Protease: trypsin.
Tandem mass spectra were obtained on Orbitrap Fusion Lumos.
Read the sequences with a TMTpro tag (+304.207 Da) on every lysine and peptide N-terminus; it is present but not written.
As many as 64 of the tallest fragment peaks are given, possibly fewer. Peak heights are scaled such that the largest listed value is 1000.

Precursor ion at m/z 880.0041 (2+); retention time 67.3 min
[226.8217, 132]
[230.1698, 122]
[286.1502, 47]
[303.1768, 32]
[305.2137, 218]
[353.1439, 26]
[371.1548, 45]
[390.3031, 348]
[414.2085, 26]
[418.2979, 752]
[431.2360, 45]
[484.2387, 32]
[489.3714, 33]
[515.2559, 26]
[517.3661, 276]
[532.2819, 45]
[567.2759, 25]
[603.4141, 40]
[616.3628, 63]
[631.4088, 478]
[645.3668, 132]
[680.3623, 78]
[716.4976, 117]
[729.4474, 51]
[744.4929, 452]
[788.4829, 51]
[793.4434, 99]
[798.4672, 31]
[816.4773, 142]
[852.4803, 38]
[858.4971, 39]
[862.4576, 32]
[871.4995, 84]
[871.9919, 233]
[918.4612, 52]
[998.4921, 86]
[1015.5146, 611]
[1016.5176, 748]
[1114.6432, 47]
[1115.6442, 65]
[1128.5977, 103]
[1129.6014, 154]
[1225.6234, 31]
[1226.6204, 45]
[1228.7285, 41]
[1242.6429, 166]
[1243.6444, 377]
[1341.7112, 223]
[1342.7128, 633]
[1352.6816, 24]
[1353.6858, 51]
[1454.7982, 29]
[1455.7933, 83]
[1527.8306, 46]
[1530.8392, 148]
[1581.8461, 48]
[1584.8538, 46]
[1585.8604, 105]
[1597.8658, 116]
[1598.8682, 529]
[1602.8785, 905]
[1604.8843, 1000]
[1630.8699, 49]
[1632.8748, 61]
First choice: IVNLPGSEITQQR
Probability correct: 0.99
Elemental formula: C70[13C]7H132N20[15N]2O24; Monoisotopic mass: 1757.9960 Da; Mass error: -1.4 ppm; Explained intensity: 48%; Observed mass: 1757.994 Da
Peaks accounted for: 286.1502 (y2-NH3+), 303.1768 (y2+), 305.2137 (whole tag), 371.1548 (internal-PGSE), 390.3031 (a1+), 414.2085 (y3-NH3+), 418.2979 (b1+), 431.2360 (y3+), 484.2387 (internal-PGSEI), 489.3714 (a2+), 515.2559 (y4-NH3+), 517.3661 (b2+), 532.2819 (y4+), 603.4141 (a3+), 631.4088 (b3+), 645.3668 (y5+), 716.4976 (a4+), 744.4929 (b4+), 918.4612 (y8+), 998.4921 (y9-NH3+), 1015.5146 (y9+), 1016.5176 (y9+ isotope), 1114.6432 (b8+), 1128.5977 (y10+), 1225.6234 (y11-NH3+), 1226.6204 (y11-NH3+ isotope), 1242.6429 (y11+), 1341.7112 (y12+)